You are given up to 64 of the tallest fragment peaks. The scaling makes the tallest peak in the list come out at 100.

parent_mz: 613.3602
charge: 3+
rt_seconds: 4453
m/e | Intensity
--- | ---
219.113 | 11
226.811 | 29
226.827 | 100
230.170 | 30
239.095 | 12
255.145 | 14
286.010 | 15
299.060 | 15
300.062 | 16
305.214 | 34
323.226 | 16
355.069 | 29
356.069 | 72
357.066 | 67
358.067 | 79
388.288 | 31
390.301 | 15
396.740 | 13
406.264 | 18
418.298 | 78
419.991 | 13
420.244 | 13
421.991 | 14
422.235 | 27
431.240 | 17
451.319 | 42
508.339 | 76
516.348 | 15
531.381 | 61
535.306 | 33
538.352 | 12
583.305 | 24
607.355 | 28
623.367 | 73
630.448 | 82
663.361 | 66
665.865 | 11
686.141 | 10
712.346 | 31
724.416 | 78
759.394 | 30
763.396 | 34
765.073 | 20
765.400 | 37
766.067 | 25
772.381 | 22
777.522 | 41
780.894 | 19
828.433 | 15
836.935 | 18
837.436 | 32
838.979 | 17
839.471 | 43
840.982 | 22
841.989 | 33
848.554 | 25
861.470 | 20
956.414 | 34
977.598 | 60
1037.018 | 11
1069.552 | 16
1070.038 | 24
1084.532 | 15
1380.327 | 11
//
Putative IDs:
- (tmtpro)-ILVFAEHTN(deam)GK(tmtpro) [99%]
Monoisotopic mass: 1837.0595 Da | Error: -0.4 ppm | Matched intensity: 38% | Backbone bonds with an ion: 10 of 10 | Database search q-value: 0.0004 | Taxon: Bdellovibrio bacteriovorus | Precursor neutral mass: 1837.059 Da | Stretches of unproven order: none
Fragment annotation:
* 305.214 = tag ion
* 390.301 = a1
* 418.298 = b1
* 422.235 = y5-H2O^2+
* 431.240 = y5^2+
* 451.319 = y1
* 508.339 = y2
* 531.381 = b2
* 607.355 = precursor-H2O^3+
* 623.367 = y3
* 630.448 = b3
* 665.865 = b9^2+
* 724.416 = y4
* 777.522 = b4
* 848.554 = b5
* 861.470 = y5
* 977.598 = b6

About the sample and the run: The proteins had been digested by trypsin. Acquisition was done on Orbitrap Fusion Lumos.